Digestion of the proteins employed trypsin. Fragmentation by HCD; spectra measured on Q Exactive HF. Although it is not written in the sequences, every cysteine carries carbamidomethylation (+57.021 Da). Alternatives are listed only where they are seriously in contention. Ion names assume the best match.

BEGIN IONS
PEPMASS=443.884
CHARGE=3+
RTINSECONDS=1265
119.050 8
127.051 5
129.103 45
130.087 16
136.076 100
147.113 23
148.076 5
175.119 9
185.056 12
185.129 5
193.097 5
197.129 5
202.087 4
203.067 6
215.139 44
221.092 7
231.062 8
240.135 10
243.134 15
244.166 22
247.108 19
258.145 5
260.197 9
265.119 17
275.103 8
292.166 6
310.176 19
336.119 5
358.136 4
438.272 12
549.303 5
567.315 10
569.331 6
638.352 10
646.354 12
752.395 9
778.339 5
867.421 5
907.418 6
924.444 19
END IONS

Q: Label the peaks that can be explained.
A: y1 at 147.113, y2 at 310.176, y3 at 438.272, y4 at 567.315, y5 at 638.352, y6 at 752.395, y7 at 867.421, y8 at 924.444, b2 at 243.134, y1-H2O at 129.103, y1-NH3 at 130.087, y2-H2O at 292.166, y4-H2O at 549.303, y8-NH3 at 907.418, a2 at 215.139, int(YG-CO) at 193.097, int(YG) at 221.092, int(EK-H2O) at 240.135, int(EK) at 258.145, int(YGD) at 336.119, int(GDNA) at 358.136, imm. Y at 136.076

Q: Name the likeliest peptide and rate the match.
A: LEYGDNAEKYK
Match confidence: 99%

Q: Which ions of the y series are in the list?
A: y1, y2, y3, y4, y5, y6, y7 and y8.